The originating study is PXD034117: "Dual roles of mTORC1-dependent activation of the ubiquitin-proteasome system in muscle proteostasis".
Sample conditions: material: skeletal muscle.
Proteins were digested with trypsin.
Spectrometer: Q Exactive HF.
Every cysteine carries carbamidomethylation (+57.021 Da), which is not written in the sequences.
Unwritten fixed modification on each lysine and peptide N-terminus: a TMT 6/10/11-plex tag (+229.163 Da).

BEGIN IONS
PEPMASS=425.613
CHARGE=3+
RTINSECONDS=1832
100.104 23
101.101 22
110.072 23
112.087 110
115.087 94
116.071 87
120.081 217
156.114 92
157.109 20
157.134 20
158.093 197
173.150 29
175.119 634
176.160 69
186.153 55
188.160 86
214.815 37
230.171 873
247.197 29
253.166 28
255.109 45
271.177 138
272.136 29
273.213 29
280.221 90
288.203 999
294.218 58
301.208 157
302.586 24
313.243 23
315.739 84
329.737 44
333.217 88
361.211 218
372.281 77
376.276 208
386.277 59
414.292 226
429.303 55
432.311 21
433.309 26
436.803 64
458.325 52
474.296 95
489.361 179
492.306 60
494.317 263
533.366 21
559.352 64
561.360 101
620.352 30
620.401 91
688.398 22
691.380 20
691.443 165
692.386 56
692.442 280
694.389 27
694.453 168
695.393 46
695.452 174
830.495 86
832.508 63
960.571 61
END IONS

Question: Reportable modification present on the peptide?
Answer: No.

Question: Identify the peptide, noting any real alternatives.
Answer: KALTDLR (98%)

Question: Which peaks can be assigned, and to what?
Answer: 288.203: y2 | 230.171: tag ion | 175.119: y1 | 494.317: b5^2 | 158.093: y1-17 | 271.177: y2-17 | 112.087: immonium R-17 | 436.803: b4^2 | 386.277: b3^2 | 294.218: b1^2 | 329.737: b2^2 | 688.398: y6 | 157.109: y1-18

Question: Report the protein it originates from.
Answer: Titin (Ttn, A2ASS6), residues 23496 to 23502.